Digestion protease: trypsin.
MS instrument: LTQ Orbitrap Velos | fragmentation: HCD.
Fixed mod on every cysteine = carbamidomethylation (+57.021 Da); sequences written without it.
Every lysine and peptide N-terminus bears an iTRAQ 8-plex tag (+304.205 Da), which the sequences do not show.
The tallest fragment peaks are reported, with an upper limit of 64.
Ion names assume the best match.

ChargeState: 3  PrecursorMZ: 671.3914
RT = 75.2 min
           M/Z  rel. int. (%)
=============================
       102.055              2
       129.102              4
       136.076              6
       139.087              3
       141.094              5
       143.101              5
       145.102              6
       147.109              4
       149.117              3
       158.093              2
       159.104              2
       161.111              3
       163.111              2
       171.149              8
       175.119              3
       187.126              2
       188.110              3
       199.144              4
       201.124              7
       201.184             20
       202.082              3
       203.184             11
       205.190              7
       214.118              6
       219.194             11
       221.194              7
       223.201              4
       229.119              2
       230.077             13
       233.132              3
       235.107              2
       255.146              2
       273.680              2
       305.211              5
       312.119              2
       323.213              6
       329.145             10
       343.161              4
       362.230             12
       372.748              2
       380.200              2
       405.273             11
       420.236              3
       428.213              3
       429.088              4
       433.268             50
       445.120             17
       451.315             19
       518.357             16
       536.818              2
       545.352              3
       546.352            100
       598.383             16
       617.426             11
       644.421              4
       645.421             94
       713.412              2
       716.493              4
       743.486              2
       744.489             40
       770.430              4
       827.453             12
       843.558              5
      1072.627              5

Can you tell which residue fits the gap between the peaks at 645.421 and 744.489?
The spacing comes out at 99.068. That corresponds to valine (V), residue mass 99.068.

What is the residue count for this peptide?
14 residues in total.

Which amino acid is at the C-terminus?
K = lysine.

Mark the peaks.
{"int. VV-CO": 171.149, "int. VV": 199.144, "int. DL-CO": 201.124, "int. ND-CO": 202.082, "int. VN": 214.118, "int. DL": 229.119, "int. ND": 230.077, "whole tag": 305.211, "int. VND": 329.145, "int. NDL": 343.161, "b1": 362.230, "a2": 405.273, "int. VVND": 428.213, "b2": 433.268, "y1": 451.315, "a3": 518.357, "b3": 546.352, "y2": 598.383, "a4": 617.426, "b4": 645.421, "y3": 713.412, "a5": 716.493, "b5": 744.489, "y4": 770.430, "y5": 827.453, "b6": 843.558, "b8": 1072.627}

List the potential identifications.
#1 GALVVVNDLGGDFK (secure, 99%)

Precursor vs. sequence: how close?
Against the calculated m/z of 671.3927, the error is -2.0 ppm.

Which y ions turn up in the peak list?
y1, y2, y3, y4 and y5.